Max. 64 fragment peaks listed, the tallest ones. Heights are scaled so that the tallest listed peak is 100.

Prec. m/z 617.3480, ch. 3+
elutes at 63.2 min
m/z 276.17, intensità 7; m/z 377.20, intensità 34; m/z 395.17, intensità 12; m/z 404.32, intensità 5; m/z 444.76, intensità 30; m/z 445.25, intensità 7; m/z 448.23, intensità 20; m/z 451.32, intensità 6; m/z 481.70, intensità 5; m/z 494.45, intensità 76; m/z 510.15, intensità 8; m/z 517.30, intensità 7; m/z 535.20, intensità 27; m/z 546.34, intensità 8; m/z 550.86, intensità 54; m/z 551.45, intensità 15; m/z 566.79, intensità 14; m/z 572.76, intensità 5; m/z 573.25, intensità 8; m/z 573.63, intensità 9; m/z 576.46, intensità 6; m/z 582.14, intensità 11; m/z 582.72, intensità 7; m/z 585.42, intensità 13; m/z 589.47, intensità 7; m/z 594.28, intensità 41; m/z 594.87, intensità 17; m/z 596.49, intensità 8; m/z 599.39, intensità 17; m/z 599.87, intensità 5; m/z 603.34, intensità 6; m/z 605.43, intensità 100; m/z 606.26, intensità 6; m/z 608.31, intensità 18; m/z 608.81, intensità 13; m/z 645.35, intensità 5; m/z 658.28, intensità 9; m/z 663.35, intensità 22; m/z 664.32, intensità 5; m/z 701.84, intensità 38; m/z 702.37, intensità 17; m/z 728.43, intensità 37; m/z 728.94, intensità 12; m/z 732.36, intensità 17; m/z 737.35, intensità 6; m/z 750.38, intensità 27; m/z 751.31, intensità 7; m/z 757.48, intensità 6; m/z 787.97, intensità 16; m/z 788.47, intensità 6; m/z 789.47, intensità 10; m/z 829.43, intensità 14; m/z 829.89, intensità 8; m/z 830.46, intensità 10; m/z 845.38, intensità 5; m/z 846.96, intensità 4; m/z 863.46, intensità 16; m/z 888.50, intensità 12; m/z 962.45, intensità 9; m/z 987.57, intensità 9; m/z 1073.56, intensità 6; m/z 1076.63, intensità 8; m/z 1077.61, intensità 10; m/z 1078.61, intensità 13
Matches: {"[+304.2071]-QVADAVVLSQSATTR": "99%"}
Theoretical neutral mass: 1849.0230 Da
Error: -0.4 ppm
Bond coverage: 11 of 14
Ions assigned: y2 276.17; y3 377.20; y4 448.23; y9^2+ 481.70; b7^2+ 494.45; y5-H2O 517.30; y5 535.20; b8^2+ 550.86; y11^2+ 566.79; b9-H2O^2+ or b3-H2O 585.42; b9^2+ 594.28; b3 603.34; y6-H2O 645.35; b10^2+ 658.28; y6 663.35; y6 M+1 664.32; b11^2+ 701.84; b12-H2O^2+ 728.43; y7-H2O 732.36; b12^2+ 737.35; y7 750.38; y7 M+1 751.31; b13^2+ 787.97; b5 789.47; b14-H2O^2+ 829.43; y8 863.46; b6 888.50; y9 962.45; b7 987.57

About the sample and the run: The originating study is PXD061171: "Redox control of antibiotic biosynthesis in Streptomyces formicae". The sample comes from Streptomyces formicae. Recorded for this sample: material: whole-cell biomass; medium: SFM agar; time: 5 days growth. The peptides come from proteins digested with trypsin. Fragmentation was carried out by CID, with Orbitrap Eclipse as the instrument. Fragment tolerance: 0.5 m/z.